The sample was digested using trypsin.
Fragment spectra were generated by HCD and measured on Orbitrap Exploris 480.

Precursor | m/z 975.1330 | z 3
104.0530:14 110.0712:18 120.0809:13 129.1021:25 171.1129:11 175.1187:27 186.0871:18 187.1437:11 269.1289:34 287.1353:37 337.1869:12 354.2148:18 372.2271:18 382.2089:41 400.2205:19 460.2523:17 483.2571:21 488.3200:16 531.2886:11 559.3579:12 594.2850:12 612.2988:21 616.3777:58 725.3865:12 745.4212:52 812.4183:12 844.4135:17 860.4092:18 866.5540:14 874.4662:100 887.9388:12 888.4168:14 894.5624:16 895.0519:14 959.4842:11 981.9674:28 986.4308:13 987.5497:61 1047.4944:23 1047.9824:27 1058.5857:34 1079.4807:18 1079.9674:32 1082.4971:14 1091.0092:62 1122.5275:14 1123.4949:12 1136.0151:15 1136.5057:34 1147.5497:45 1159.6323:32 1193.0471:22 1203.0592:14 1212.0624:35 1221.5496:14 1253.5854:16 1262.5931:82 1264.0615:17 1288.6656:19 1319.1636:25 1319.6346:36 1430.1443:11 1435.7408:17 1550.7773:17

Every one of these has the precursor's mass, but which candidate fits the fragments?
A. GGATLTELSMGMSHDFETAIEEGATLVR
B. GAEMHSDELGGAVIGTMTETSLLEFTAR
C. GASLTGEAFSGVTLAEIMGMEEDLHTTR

It's A: GGATLTELSMGMSHDFETAIEEGATLVR. b and y ions matched to peaks: 23 for A, 1 for B and 1 for C.

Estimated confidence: 99%
Ions assigned:
175.12 y1
488.32 y4
559.36 y5
616.38 y6
745.42 y7
874.47 y8
987.55 y9
1058.59 y10
1159.63 y11
1288.67 y12
1435.74 y13
1550.78 y14
844.41 y15(2+)
887.94 y16(2+)
981.97 y18(2+)
1047.49 y19(2+)
1091.01 y20(2+)
1147.55 y21(2+)
1212.06 y22(2+)
1262.59 y23(2+)
186.09 b3
287.14 b4
400.22 b5
1082.50 y20-NH3(2+)
1203.06 y22-H2O(2+)
1253.59 y23-H2O(2+)
269.13 b4-H2O
382.21 b5-H2O
483.26 b6-H2O
612.30 b7-H2O
725.39 b8-H2O
812.42 b9-H2O
372.23 a5
104.05 Imm-M
110.07 Imm-H
120.08 Imm-F